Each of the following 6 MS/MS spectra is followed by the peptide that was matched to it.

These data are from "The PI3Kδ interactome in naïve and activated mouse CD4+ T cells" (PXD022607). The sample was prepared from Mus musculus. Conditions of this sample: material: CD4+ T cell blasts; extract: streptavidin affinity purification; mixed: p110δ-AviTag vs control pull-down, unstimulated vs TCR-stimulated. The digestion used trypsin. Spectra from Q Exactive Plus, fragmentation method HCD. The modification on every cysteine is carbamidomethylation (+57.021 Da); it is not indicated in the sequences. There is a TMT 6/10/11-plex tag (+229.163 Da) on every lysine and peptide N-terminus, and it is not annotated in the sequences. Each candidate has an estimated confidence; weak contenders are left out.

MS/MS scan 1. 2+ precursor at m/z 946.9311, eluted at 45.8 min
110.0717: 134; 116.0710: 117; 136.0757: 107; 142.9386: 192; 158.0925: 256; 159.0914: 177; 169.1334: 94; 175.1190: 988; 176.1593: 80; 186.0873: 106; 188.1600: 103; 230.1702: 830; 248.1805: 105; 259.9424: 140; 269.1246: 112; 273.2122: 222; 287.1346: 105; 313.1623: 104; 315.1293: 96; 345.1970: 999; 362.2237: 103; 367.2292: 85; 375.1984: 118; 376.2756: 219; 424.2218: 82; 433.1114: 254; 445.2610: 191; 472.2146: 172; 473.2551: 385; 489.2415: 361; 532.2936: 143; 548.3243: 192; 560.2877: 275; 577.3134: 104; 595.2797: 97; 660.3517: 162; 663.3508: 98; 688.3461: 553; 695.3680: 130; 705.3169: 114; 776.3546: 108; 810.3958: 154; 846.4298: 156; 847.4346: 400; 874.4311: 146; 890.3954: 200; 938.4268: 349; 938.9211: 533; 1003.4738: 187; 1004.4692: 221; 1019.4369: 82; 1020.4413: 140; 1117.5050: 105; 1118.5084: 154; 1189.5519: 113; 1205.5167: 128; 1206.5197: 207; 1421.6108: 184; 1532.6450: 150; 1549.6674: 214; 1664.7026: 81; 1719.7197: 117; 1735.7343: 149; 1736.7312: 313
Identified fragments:
* 175.1190 = y1
* 375.1984 = y3
* 489.2415 = y4
* 705.3169 = y6
* 776.3546 = y7
* 890.3954 = y8
* 1019.4369 = y9
* 1205.5167 = y10
* 345.1970 = b1
* 473.2551 = b2
* 560.2877 = b3
* 688.3461 = b4
* 874.4311 = b5
* 1003.4738 = b6
* 1117.5050 = b7
* 158.0925 = y1-17
* 287.1346 = y2-17
* 472.2146 = y4-17
* 445.2610 = a2
* 532.2936 = a3
* 660.3517 = a4
* 846.4298 = a5
* 938.4268 = p-17^2
* 186.0873 = NA internal
* 315.1293 = ENA internal
* 159.0914 = W immonium
* 230.1702 = whole tag
* 938.9211 = p-17^2 M+1
* 1004.4692 = b6 M+1
Proposed sequence: DQSQWENASENAER (very high, 99%)
Explained intensity: 61%; Protein: Activity-dependent neuroprotector homeobox protein (Adnp, Q9Z103); Species: Mus musculus; Order not shown by the fragments: S9-E10, A12-E13

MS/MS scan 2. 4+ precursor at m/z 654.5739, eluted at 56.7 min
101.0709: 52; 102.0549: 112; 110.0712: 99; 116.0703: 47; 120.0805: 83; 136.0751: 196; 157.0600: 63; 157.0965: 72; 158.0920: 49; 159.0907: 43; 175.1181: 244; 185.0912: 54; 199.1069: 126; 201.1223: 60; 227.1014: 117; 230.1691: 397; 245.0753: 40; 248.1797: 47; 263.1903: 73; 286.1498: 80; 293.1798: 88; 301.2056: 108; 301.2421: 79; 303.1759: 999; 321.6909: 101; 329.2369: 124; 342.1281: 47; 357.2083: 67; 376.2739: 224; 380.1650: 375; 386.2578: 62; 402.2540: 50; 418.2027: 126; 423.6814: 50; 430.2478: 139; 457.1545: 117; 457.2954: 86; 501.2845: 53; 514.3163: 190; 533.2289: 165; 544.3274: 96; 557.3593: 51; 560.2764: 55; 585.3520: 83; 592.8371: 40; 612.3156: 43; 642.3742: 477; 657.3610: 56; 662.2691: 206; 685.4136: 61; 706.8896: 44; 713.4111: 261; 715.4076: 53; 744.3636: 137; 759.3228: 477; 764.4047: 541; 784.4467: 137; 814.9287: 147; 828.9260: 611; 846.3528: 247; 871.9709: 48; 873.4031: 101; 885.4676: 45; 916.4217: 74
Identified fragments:
* 175.1181 = y1
* 303.1759 = y2
* 418.2027 = y3
* 533.2289 = y4
* 662.2691 = y5
* 759.3228 = y6
* 380.1650 = y6^2
* 846.3528 = y7
* 423.6814 = y7^2
* 916.4217 = y15^2
* 329.2369 = b1
* 386.2578 = b2
* 457.2954 = b3
* 514.3163 = b4
* 585.3520 = b5
* 642.3742 = b6
* 713.4111 = b7
* 784.4467 = b8
* 592.8371 = b11^2
* 657.3610 = b12^2
* 706.8896 = b13^2
* 764.4047 = b14^2
* 828.9260 = b15^2
* 885.4676 = b16^2
* 158.0920 = y1-17
* 286.1498 = y2-17
* 301.2421 = a1
* 557.3593 = a5
* 685.4136 = a7
* 157.0965 = SP-28 internal
* 185.0912 = SP internal
* 199.1069 = PE-28 internal
* 201.1223 = IS internal
* 227.1014 = PE internal
* 245.0753 = DE internal
* 342.1281 = PED internal
* 457.1545 = PEDD internal
* 744.3636 = PFREVD internal
* 101.0709 = Q immonium
* 102.0549 = E immonium
* 120.0805 = F immonium
* 230.1691 = whole tag
Proposed sequence: VGAGAGAAPFREVDEISPEDDQR (very high, 99%)
Explained intensity: 79%; Protein: RNA-binding protein 15 (Rbm15, Q0VBL3); Species: Mus musculus; Order not shown by the fragments: P9-R11

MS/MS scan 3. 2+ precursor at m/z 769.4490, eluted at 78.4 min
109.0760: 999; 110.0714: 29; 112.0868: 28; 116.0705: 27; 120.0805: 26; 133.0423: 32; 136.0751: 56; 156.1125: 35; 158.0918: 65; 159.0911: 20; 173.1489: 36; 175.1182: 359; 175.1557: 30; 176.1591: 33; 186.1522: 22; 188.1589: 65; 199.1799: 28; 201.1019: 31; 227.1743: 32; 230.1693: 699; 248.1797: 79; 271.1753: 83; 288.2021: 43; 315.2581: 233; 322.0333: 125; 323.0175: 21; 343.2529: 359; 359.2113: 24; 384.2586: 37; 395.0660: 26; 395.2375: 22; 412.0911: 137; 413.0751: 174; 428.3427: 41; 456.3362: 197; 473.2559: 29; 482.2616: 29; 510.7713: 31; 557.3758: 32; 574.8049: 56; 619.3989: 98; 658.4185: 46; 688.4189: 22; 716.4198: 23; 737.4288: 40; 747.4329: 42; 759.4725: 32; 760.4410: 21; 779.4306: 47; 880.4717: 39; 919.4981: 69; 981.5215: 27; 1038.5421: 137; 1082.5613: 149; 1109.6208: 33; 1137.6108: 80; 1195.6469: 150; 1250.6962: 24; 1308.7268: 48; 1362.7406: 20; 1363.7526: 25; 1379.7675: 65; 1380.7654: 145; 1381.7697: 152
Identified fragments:
* 175.1182 = y1
* 288.2021 = y2
* 557.3758 = y5
* 658.4185 = y6
* 759.4725 = y7
* 919.4981 = y8
* 1082.5613 = y9
* 1195.6469 = y10
* 343.2529 = b1
* 456.3362 = b2
* 619.3989 = b3
* 779.4306 = b4
* 880.4717 = b5
* 981.5215 = b6
* 1038.5421 = b7
* 1137.6108 = b8
* 1250.6962 = b9
* 158.0918 = y1-17
* 271.1753 = y2-17
* 384.2586 = y3-17
* 315.2581 = a1
* 428.3427 = a2
* 1109.6208 = a8
* 760.4410 = p-18^2
* 199.1799 = LL-28 internal
* 227.1743 = LL internal
* 112.0868 = R-17 immonium
* 133.0423 = C(cam) immonium
* 136.0751 = Y immonium
* 230.1693 = whole tag
Proposed sequence: LLYCTTGVLLR (very high, 99%)
Explained intensity: 55%; Order not shown by the fragments: none

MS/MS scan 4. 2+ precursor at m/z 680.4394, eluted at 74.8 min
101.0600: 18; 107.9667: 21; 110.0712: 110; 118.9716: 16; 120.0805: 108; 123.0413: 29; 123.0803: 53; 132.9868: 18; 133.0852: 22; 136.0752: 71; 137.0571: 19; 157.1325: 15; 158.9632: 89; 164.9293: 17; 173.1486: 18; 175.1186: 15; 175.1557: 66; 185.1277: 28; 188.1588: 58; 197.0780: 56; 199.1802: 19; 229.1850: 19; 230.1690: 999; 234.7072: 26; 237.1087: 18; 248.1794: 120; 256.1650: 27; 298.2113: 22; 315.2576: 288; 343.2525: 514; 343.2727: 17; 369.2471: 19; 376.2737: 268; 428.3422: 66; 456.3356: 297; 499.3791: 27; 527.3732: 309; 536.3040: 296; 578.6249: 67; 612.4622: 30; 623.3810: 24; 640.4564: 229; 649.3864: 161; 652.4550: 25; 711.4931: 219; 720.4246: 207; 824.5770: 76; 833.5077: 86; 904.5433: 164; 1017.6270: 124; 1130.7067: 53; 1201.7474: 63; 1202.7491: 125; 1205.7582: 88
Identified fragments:
* 376.2737 = y1
* 536.3040 = y2
* 649.3864 = y3
* 720.4246 = y4
* 833.5077 = y5
* 904.5433 = y6
* 1017.6270 = y7
* 343.2525 = b1
* 456.3356 = b2
* 527.3732 = b3
* 640.4564 = b4
* 711.4931 = b5
* 824.5770 = b6
* 315.2576 = a1
* 428.3422 = a2
* 499.3791 = a3
* 612.4622 = a4
* 157.1325 = IA-28 internal
* 185.1277 = IA internal
* 256.1650 = ALA internal
* 298.2113 = IAL internal
* 369.2471 = IALA internal
* 230.1690 = whole tag
Proposed sequence: LIALAICK (very high, 99%)
Explained intensity: 75%; Protein: THO complex subunit 2 (Thoc2, B1AZI6); Species: Mus musculus; Order not shown by the fragments: none

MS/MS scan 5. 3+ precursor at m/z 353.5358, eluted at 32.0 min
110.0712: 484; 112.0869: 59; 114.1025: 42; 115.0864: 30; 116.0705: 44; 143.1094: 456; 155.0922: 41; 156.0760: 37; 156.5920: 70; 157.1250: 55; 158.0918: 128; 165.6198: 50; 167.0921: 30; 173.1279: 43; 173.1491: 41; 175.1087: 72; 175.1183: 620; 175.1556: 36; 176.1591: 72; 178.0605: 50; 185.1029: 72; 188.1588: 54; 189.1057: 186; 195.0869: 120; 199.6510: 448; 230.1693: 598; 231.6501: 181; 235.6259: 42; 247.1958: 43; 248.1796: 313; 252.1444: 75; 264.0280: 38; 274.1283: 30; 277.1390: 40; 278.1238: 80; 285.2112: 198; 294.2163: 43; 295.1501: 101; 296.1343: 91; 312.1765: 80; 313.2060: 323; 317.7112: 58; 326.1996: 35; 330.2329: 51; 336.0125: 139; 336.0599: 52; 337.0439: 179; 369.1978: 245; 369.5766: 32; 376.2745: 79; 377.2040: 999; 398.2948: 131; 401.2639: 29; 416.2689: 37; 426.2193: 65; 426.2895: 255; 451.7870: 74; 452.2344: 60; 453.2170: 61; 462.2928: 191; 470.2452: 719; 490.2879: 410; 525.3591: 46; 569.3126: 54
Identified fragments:
* 175.1183 = y1
* 312.1765 = y2
* 156.5920 = y2^2
* 369.1978 = y3
* 185.1029 = y3^2
* 470.2452 = y4
* 235.6259 = y4^2
* 569.3126 = y5
* 377.2040 = b1
* 490.2879 = b2
* 158.0918 = y1-17
* 295.1501 = y2-17
* 452.2344 = y4-18
* 453.2170 = y4-17
* 426.2895 = b2-64
* 525.3591 = b3-64
* 462.2928 = a2
* 167.0921 = GH-28 internal
* 195.0869 = GH internal
* 278.1238 = TGH-18 internal
* 296.1343 = TGH internal
* 110.0712 = H immonium
* 112.0869 = R-17 immonium
* 230.1693 = whole tag
Proposed sequence: M[Oxidation]IVTGHR (very high, 99%)
Explained intensity: 58%; Protein: Lon protease homolog, mitochondrial (Lonp1, Q8CGK3); Species: Mus musculus; Order not shown by the fragments: none

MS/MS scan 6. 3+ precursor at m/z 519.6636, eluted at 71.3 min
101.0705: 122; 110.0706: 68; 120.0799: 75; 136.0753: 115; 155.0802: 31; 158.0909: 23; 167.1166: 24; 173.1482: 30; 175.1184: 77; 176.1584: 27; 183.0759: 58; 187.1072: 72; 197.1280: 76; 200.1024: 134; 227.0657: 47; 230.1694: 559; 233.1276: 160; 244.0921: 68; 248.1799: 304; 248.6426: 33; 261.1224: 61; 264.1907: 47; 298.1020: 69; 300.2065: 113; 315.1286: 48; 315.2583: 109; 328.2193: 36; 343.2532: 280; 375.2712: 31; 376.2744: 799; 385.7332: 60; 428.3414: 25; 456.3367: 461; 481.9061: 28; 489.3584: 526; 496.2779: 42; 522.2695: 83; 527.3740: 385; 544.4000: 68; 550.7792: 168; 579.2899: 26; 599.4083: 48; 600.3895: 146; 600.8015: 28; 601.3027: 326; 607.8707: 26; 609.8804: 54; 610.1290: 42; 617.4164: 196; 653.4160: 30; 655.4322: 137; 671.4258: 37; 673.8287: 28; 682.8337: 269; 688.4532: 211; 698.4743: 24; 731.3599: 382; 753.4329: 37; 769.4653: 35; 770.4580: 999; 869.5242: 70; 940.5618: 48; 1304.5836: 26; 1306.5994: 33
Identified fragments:
* 376.2744 = y1
* 489.3584 = y2
* 617.4164 = y3
* 688.4532 = y4
* 607.8707 = y9^2
* 343.2532 = b1
* 456.3367 = b2
* 527.3740 = b3
* 655.4322 = b4
* 770.4580 = b5
* 869.5242 = b6
* 940.5618 = b7
* 599.4083 = y3-18
* 600.3895 = y3-17
* 671.4258 = y4-17
* 753.4329 = b5-17
* 315.2583 = a1
* 428.3414 = a2
* 200.1024 = AQ internal
* 244.0921 = QD internal
* 315.1286 = AQD internal
* 101.0705 = Q immonium
* 230.1694 = whole tag
Proposed sequence: ILAQDVAQLK (very high, 99%)
Explained intensity: 62%; Protein: Chromosome-associated kinesin KIF4 (Kif4, P33174); Species: Mus musculus; Order not shown by the fragments: none